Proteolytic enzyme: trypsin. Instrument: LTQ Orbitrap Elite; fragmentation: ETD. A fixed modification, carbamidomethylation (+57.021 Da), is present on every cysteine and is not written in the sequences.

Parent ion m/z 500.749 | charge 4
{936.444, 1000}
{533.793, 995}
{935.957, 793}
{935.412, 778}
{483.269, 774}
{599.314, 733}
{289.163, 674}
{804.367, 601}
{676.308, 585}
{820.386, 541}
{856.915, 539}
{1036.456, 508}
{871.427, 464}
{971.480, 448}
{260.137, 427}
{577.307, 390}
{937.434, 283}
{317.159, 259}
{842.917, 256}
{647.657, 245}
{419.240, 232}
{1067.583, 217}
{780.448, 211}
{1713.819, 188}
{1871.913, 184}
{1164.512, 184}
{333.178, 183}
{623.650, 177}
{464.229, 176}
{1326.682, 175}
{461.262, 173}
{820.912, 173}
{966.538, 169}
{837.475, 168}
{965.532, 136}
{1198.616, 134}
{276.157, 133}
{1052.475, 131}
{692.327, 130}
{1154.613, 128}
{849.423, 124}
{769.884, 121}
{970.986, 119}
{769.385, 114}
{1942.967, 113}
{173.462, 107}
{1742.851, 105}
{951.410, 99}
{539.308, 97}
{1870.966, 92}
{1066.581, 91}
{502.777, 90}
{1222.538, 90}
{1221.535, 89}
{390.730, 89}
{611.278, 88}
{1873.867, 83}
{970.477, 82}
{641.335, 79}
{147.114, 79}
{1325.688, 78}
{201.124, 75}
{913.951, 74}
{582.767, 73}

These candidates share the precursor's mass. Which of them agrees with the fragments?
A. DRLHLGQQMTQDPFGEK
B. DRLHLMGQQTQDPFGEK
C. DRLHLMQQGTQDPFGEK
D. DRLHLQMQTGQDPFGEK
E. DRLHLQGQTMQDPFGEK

E, i.e. DRLHLQGQTMQDPFGEK. Number of matched c and z ions: 22 for A, 15 for B, 15 for C, 19 for D and 29 for E.

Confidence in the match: confident
Peak annotations: y1 = 147.11, z2 = 260.14, y2 = 276.16, c2 = 289.16, z3 = 317.16, y3 = 333.18, c6++ = 390.73, c7++ = 419.24, z4 = 464.23, c8++ = 483.27, c9++ = 533.79, c4 = 539.31, z10++ = 582.77, c10++ = 599.31, z11++ = 611.28, z16+++ = 623.65, z6 = 676.31, y6 = 692.33, c13++ = 769.39, c13++ isotope = 769.88, c6 = 780.45, z7 = 804.37, y7 = 820.39, c7 = 837.48, c14++ = 842.92, z15++ = 856.92, c15++ = 871.43, z8 = 935.41, c16++ = 935.96, c8 = 965.53, z9 = 1036.46, y9 = 1052.48, c9 = 1066.58, z10 = 1164.51, z11 = 1221.54, z11+H = 1222.54, c11 = 1325.69